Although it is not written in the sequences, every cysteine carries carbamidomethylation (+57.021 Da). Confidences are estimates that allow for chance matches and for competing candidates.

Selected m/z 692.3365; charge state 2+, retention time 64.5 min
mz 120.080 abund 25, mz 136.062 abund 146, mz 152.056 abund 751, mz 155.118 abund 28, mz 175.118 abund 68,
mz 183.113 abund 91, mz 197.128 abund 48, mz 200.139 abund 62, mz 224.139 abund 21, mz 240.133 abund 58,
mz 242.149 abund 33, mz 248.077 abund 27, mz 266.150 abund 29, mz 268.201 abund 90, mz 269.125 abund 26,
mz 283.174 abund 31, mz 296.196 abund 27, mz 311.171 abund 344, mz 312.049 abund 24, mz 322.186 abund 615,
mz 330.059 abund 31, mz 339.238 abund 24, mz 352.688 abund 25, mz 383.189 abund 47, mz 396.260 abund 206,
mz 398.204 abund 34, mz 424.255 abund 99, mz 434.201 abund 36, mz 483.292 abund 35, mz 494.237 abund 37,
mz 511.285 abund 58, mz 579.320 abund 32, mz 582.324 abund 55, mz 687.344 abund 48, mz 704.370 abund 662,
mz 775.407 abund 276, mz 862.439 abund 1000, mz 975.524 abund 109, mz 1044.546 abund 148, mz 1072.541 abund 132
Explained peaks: 175.118 = y1 +R | 322.186 = y2 +F | 494.237 = y4 +GD | 704.370 = y6 +PL | 352.688 = y6(2+) | 775.407 = y7 +A | 862.439 = y8 +S | 975.524 = y9 +I | 242.149 = b3 +GAL | 687.344 = y6-17 | 1044.546 = y10-98 | 579.320 = y11-98(2+) | 224.139 = b3-18 | 311.171 = b4-98 | 424.255 = b5-98 | 511.285 = b6-98 | 582.324 = b7-98 | 383.189 = int PLGD | 120.080 = immonium F
Hits:
1. GALS(ph)ISAPLGDFR (near certain)
Modifications: phosphorylation on S4
Calculated mass: 1382.6595 Da
Precursor mass error: -0.8 ppm
Intensity explained: 66%
Backbone bonds with an ion: 8 of 12
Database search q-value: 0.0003
Source protein: Cdc42 effector protein 5 (Cdc42ep5, Q9Z0X0)
Species: Mus musculus
Observed mass: 1382.658 Da
Stretches of unproven order: G1-L3, P8-L9, G10-D11

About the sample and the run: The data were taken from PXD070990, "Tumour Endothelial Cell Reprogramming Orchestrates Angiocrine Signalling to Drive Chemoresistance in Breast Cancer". Sample source (organism): Mus musculus. Conditions of this sample: strain: MMTV-PyMT tumour-derived cancer cells; material: cultured tumour epithelial cells; time: 2 days; extract: phosphopeptides (TiO2 enrichment). Proteolysis was carried out with trypsin. Data acquired on Q Exactive.